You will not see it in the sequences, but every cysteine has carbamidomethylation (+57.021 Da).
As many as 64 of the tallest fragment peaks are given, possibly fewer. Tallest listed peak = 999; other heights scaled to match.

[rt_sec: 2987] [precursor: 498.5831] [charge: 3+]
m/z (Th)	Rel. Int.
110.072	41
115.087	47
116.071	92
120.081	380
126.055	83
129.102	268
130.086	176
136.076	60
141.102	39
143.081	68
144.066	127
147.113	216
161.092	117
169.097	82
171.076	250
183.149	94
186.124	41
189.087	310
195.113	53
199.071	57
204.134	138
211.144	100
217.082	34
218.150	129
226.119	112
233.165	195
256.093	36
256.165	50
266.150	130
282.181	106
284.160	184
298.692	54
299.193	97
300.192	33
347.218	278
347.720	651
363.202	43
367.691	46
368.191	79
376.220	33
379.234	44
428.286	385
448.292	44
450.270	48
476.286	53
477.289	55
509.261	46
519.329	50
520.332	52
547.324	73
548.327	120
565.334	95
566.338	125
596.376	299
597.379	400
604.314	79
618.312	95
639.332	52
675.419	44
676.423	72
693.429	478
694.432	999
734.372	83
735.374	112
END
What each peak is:
imm(F): 120.081
y1-H2O: 129.102
y1-NH3: 130.086
y1: 147.113
y2-H2O: 186.124
a2: 189.087
b2-H2O: 199.071
y2: 204.134
b2: 217.082
b3-H2O: 256.093
y14(2+): 639.332
Putative peptide: DTGAGSIREAGGAFGK (0.60)

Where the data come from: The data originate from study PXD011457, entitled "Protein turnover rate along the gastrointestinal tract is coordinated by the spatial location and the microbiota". The analysed material came from Mus musculus. Sample conditions: fraction: SAX fraction pH 11. The peptides come from proteins digested with trypsin. Ion dissociation was performed by HCD.